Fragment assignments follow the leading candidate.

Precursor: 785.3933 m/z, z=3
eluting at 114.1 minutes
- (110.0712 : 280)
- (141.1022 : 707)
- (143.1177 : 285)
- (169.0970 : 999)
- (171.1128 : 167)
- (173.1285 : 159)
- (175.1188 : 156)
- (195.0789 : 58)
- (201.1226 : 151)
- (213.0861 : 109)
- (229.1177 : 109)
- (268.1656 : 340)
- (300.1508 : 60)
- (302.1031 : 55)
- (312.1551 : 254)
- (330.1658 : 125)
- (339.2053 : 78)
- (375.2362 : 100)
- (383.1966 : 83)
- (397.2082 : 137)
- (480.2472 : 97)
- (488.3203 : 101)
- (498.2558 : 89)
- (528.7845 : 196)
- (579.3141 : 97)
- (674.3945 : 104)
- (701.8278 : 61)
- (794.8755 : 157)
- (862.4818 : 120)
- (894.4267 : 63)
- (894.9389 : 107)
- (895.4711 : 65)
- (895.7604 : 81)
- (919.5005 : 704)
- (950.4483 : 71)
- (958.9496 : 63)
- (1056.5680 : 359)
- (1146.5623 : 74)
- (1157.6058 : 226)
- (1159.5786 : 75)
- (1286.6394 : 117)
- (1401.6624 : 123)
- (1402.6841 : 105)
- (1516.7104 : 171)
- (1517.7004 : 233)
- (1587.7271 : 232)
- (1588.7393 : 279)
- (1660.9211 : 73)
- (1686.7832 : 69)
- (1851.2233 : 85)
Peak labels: 175.12 y1+ +R | 375.24 y3+ +SL | 488.32 y4+ +I | 674.39 y5+ +W | 862.48 y7+ +ST | 919.50 y8+ +G | 1056.57 y9+ +H | 528.78 y9++ | 1157.61 y10+ +T | 579.31 y10++ | 1286.64 y11+ +E | 1401.66 y12+ +D | 1516.71 y13+ +D | 1587.73 y14+ +A | 1686.78 y15+ +V | 894.43 y16++ +T | 958.95 y17++ +E | 171.11 b2+ +VA | 268.17 b3+ +P | 339.21 b4+ +A | 950.45 y17-NH3++ | 143.12 a2+ | 141.10 int AP-CO | 169.10 int AP | 173.13 int TV-CO | 201.12 int TV | 229.12 int VE | 312.16 int VET-H2O | 330.17 int VET | 397.21 int PAVE | 498.26 int PAVET | 110.07 imm(H) | 1588.74 y14+ iso1
Likeliest peptide: VAPAVETVADDETHGSTWISLR, 99%
Calculated monoisotopic mass: 2353.1550 Da
Share of listed intensity explained: 82%
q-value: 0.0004
Species: Haloferax volcanii
Order not fixed by the main ion series: V1-A2, S16-T17, S20-L21

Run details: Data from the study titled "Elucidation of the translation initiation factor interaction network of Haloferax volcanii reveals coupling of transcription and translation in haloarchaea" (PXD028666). Sampled organism(s): Haloferax volcanii. The sample: material: cytoplasmic extract, nickel affinity eluate; extract: His6-tag co-affinity isolation, tryptic digest. Proteolysis: trypsin. MS/MS on LTQ Orbitrap Velos, fragmentation by HCD.